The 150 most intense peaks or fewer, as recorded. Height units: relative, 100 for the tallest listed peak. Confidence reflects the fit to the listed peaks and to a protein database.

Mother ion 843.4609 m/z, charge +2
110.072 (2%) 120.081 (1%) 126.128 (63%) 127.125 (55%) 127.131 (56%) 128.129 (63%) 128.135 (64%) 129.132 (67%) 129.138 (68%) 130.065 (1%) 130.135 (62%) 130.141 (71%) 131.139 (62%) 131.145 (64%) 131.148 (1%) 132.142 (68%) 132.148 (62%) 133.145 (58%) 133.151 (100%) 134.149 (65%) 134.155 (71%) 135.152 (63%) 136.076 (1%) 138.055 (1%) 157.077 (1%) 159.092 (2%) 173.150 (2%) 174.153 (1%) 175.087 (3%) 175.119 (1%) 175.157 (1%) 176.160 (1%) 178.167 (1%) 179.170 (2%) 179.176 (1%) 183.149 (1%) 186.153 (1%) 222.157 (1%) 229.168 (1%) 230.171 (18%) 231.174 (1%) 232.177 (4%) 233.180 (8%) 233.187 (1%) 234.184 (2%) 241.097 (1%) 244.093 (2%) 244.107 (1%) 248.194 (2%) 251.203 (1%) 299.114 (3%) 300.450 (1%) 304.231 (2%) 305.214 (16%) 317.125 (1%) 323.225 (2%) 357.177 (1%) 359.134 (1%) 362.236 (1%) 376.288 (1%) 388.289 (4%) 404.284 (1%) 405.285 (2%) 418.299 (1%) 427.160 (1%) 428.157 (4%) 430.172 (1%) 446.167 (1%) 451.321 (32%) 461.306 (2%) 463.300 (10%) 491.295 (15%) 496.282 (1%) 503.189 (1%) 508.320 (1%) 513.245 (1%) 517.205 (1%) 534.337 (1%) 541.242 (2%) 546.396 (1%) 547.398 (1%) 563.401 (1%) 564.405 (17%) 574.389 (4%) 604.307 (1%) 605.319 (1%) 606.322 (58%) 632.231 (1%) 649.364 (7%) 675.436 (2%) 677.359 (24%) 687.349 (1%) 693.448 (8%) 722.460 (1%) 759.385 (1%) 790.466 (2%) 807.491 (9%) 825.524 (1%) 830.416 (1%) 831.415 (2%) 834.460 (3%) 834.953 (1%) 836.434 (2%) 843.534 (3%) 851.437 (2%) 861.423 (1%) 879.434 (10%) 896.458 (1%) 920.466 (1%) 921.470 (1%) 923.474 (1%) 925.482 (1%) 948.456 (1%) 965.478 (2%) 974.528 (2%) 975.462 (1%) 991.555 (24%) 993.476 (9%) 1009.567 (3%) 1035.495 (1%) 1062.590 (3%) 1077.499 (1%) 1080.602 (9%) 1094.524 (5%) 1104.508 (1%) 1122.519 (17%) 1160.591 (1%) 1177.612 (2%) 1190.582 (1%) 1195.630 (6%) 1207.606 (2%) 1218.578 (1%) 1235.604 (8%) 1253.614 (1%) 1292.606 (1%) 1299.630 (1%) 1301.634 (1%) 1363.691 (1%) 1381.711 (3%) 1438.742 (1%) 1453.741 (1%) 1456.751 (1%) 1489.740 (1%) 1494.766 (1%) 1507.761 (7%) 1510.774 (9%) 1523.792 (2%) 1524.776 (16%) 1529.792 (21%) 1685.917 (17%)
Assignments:
  126.128 reporter ion
  127.125 reporter ion
  127.131 reporter ion
  128.129 reporter ion
  128.135 reporter ion
  129.132 reporter ion
  129.138 reporter ion
  130.135 reporter ion
  130.141 reporter ion
  131.139 reporter ion
  131.145 reporter ion
  131.148 reporter ion
  132.142 reporter ion
  132.148 reporter ion
  133.145 reporter ion
  133.151 reporter ion
  134.149 reporter ion
  134.155 reporter ion
  135.152 reporter ion
  159.092 imm W
  244.093 internal NE
  305.214 whole tag
  317.125 internal W(ox)N
  357.177 internal NEL
  428.157 internal W(ox)NE-H2O
  446.167 internal W(ox)NE
  451.321 y_1
  463.300 a_1
  491.295 b_1
  496.282 y_5-H2O^2+
  503.189 internal DAW(ox)N
  517.205 internal AW(ox)NE
  546.396 y_2-H2O
  564.405 y_2
  606.322 b_2
  649.364 a_3
  675.436 y_3-H2O
  677.359 b_3
  693.448 y_3
  790.466 y_4-NH3
  807.491 y_4
  834.460 parent-H2O^2+
  851.437 a_4
  861.423 b_4-H2O
  879.434 b_4
  965.478 a_5
  975.462 b_5-H2O
  991.555 y_5-H2O
  993.476 b_5
  1009.567 y_5
  1062.590 y_6-H2O
  1080.602 y_6
  1094.524 a_6
  1104.508 b_6-H2O
  1122.519 b_6
  1177.612 y_7-H2O
  1195.630 y_7
  1207.606 a_7
  1218.578 b_7-NH3
  1235.604 b_7
  1685.917 parent
Sequence: (tmtpro)-WDAW(ox)NELK(tmtpro)
Chance of being right: 90%
Modifications: a TMTpro tag on the N-terminus, oxidation on W4 and a TMTpro tag on K8; Chemical formula: C66[13C]14H118N14[15N]4O21; Calculated monoisotopic mass: 1684.9070 Da; Precursor error: +0.1 ppm; Explained intensity: 89%; Cleavages seen: 7 of 7; Source protein: Acyl-CoA-binding protein (DBI, P07108); Protein's organism: Homo sapiens; Observed mass: 1684.907 Da; Residues the ladder does not order: none

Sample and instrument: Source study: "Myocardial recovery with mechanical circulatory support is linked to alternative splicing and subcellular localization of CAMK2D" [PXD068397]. Species of origin: Homo sapiens. Proteolytic enzyme: trypsin. Mass spectrometer: Q Exactive HF-X. Fragment peaks have been charge-reduced to 1+ wherever their charge could be determined.